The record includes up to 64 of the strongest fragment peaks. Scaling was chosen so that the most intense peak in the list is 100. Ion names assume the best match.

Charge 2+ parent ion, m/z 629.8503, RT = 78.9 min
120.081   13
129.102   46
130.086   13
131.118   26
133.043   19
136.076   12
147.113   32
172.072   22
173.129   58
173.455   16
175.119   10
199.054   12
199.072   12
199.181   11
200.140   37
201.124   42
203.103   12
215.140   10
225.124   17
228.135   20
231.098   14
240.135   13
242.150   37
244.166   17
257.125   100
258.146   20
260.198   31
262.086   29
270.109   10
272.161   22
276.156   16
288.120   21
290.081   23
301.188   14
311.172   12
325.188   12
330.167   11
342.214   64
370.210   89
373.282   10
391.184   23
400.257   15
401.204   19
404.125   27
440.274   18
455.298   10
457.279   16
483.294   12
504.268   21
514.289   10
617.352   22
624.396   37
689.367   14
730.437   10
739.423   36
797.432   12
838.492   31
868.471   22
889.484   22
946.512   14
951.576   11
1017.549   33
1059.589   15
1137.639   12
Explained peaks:
147.113  y1
276.156  y2
391.184  y3
504.268  y4
617.352  y5
730.437  y6
946.512  y8
1017.549  y9
242.150  b2
129.102  y1-H2O
130.086  y1-NH3
258.146  y2-H2O
225.124  b2-NH3
Best match: IQASEILLDEK [0.99]
Mods: none
Mass error: +3.5 ppm
Bonds covered: 8 of 10
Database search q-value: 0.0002
From protein: DNA mismatch repair protein MutS (mutS, Q8RFK2)
Position in protein: 191-201
Residues whose order the peaks leave open: I1-Q2, S4-E5
Likely also present: C[+57.0215]ENITEGEIVDAIHRK [z=3] - b2 290.081, b3 404.125, y3 440.274, y5 624.396, y6 739.423, y7 838.492, y8 951.576, y10 1137.639

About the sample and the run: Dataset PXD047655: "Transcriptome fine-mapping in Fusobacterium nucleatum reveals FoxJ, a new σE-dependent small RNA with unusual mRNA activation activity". Taxon: Fusobacterium nucleatum subsp. nucleatum ATCC 23726. The sample: strain: ATCC 23726; material: cells; genome: NZ_CP028109.1. Peptides were produced with trypsin as the protease. The mass spectrometer used was Orbitrap Fusion, with HCD as the fragmentation method.